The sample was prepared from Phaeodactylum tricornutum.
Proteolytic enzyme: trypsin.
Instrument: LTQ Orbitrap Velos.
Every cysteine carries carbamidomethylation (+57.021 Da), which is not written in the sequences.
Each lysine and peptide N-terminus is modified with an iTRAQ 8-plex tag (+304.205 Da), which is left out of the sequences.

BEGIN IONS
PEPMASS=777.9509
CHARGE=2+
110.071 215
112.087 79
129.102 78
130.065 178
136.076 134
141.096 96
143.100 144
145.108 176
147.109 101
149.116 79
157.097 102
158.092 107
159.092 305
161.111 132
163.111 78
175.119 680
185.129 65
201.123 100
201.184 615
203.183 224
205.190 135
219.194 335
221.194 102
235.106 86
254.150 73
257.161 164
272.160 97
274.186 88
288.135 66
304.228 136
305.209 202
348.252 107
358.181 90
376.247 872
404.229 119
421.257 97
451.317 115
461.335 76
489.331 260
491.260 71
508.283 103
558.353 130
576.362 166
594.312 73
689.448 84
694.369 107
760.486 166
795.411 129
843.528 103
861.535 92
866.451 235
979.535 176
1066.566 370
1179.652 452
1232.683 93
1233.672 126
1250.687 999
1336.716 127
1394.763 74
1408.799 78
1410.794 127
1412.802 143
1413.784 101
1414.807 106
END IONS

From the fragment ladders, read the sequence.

Charge 2+ and m/z 777.9509 put the neutral mass of the precursor at 1553.887 Da.

In the y series, reading runs from the C-terminus and begins at water plus a proton (19.018):
y1 175.119: +156.101 = R
y2 274.186: +99.067 = V
y3 421.257: +147.071 = F
y4 508.283: +87.026 = S
y5 694.369: +186.086 = W
y6 795.411: +101.042 = T
y7 866.451: +71.040 = A
y8 979.535: +113.084 = L/I
y9 1066.566: +87.031 = S
y10 1179.652: +113.086 = L/I
Taking the last y ion from MH+ leaves 375.24 = A with the terminal +304.21

b series, read from the N-terminus, beginning at a proton (1.007):
b1 376.247: +375.240 = A with the terminal +304.21
b2 489.331: +113.084 = L/I
b3 576.362: +87.031 = S
b4 689.448: +113.086 = L/I
b5 760.486: +71.038 = A
b6 861.535: +101.049 = T

Spectrum assigned to ALSLATWSFVR (calc. 1553.887 Da). The mass differences alone cannot distinguish L from I.

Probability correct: 99%
Annotation: y1 +R (175.119); y2 +V (274.186); y3 +F (421.257); y4 +S (508.283); y5 +W (694.369); y6 +T (795.411); y7 +A (866.451); y8 +L (979.535); y9 +S (1066.566); y10 +L (1179.652); b1 +A (376.247); b2 +L (489.331); b3 +S (576.362); b4 +L (689.448); b5 +A (760.486); b6 +T (861.535); y1-NH3 (158.092); y2-NH3 (257.161); y3-NH3 (404.229); y4-NH3 (491.260); b3-H2O (558.353); b6-H2O (843.528); a1 (348.252); a2 (461.335); int LA (185.129); int LS (201.123); int SF (235.106); int SLA-H2O (254.150); int SLA (272.160); int TW (288.135); imm(R-NH3) (112.087); imm(W) (159.092)